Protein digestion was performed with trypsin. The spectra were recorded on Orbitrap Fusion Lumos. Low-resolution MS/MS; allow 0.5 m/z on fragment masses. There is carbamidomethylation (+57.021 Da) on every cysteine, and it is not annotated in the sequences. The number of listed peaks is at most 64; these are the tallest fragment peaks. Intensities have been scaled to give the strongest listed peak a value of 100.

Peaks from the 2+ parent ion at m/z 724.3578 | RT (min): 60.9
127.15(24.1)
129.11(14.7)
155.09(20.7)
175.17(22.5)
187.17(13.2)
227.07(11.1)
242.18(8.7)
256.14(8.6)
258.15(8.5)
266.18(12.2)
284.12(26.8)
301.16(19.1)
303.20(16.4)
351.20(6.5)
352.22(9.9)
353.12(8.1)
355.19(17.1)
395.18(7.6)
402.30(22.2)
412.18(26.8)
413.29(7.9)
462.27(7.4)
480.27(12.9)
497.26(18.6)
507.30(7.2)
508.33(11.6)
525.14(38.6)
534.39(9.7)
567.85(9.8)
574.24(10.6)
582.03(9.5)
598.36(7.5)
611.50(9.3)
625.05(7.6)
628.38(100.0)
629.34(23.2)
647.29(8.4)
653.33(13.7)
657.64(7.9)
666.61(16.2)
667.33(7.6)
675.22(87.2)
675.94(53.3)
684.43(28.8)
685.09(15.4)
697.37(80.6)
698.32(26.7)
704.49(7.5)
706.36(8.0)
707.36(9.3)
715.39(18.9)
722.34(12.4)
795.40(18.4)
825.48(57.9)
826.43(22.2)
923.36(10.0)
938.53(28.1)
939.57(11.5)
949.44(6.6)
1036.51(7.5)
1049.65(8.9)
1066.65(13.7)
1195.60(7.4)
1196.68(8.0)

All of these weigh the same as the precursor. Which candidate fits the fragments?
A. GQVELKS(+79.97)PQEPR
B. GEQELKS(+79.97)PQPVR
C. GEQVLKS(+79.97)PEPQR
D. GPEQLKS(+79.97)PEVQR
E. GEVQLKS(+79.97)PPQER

D, which is GPEQLKS(+79.97)PEVQR.

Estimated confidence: 0.99
Identified fragments: 175.17 y1; 303.20 y2; 402.30 y3; 628.38 y5; 795.40 y6; 923.36 y7; 462.27 y7²⁺; 1036.51 y8; 647.29 y10²⁺; 155.09 b2; 284.12 b3; 412.18 b4; 525.14 b5; 653.33 b6; 697.37 y6-H3PO4; 825.48 y7-H3PO4; 938.53 y8-H3PO4; 1066.65 y9-H3PO4; 1195.60 y10-H3PO4; 598.36 y10-H3PO4²⁺; 266.18 b3-H2O; 395.18 b4-NH3; 507.30 b5-H2O; 508.33 b5-NH3; 722.34 b7-H3PO4; 127.15 a2; 256.14 a3; 497.26 a5; 675.22 precursor-H3PO4²⁺; 715.39 precursor-H2O²⁺; 629.34 y5 13C; 698.32 y6-H3PO4 13C; 826.43 y7-H3PO4 13C; 939.57 y8-H3PO4 13C